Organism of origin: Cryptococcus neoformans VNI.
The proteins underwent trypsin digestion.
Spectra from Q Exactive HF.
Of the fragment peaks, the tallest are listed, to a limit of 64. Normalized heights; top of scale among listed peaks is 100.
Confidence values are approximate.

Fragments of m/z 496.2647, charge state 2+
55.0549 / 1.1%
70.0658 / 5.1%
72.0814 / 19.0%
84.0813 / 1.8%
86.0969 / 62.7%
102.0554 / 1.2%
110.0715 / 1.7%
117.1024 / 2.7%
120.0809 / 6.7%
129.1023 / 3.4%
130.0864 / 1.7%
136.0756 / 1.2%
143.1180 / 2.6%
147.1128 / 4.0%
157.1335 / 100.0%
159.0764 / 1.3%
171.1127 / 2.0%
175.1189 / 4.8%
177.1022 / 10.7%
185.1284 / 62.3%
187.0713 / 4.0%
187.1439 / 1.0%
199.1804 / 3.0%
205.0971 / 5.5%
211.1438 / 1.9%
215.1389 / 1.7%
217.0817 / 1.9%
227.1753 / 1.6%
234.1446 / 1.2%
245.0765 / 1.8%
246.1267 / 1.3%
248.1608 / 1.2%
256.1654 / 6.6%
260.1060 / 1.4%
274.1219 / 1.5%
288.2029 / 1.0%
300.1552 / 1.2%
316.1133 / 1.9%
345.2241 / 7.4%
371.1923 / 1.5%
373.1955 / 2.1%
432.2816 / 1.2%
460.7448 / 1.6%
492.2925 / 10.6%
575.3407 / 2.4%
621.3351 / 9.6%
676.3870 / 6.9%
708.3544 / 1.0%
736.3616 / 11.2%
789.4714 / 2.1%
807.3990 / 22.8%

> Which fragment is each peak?
ion	m/z
immonium L/I	86.10
immonium E	102.06
immonium F	120.08
int GL-CO	143.12
a2	157.13
int AD-CO	159.08
int GL	171.11
y1	175.12
int FG-CO	177.10
b2	185.13
int AD	187.07
int FG	205.10
int DE-CO	217.08
int DE	245.08
b3	256.17
y2	288.20
int LAD	300.16
int ADE	316.11
y3	345.22
b4	371.19
y8^2	460.74
y4	492.29
y5	621.34
y6	736.36
y7	807.40

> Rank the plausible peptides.
#1 ALADEFGLR (99%)

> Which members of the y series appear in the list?
y1, y2, y3, y4, y5, y6, y7 and y8.

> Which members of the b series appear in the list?
b2, b3 and b4.

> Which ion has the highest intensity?
m/z 157.1335 is assigned as a2, that is, the first 2 residues (AL), charge 1+, minus CO.

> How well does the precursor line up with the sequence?
By calculation the m/z is 496.2640, which means an error of +1.4 ppm.